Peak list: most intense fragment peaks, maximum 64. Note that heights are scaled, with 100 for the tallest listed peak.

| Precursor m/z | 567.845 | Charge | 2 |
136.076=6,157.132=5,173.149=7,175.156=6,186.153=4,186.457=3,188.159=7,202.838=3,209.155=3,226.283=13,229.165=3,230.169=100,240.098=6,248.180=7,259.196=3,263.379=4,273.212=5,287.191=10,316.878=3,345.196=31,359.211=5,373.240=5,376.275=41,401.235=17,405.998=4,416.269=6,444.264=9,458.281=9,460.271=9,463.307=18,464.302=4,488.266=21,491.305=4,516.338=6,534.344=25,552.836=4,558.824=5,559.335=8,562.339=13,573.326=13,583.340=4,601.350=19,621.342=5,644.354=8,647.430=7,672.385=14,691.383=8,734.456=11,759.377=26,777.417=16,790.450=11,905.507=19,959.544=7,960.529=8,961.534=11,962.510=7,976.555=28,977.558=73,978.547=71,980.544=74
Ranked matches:
  (+229.16)-GNSLASK(+229.16) (0.99)
PTMs: a TMT 6/10/11-plex tag on the N-terminus and a TMT 6/10/11-plex tag on K7; Explained intensity: 36%; Neutral mass: 1133.675 Da; Residues the ladder does not order: none
Peak assignments: {"cleaved tag": 230.169, "y1": 376.275, "y3": 534.344, "b3": 488.266, "b4": 601.350, "y2": 463.307, "b2": 401.235, "b5": 672.385, "y5": 734.456, "b1": 287.191, "a3": 460.271, "precursor-NH3 2+": 559.335, "y4": 647.430, "y3-H2O": 516.338, "a2": 373.240, "b4-H2O": 583.340, "a1": 259.196}

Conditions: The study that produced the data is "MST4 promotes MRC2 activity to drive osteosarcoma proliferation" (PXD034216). Organism of origin: Homo sapiens. Recorded for this sample: strain: SaOS-2; material: osteosarcoma cells; tmt mix: MST4 overexpression and empty vector control, three replicates each. Proteins were subjected to digestion with trypsin. Instrument: Orbitrap Fusion, HCD.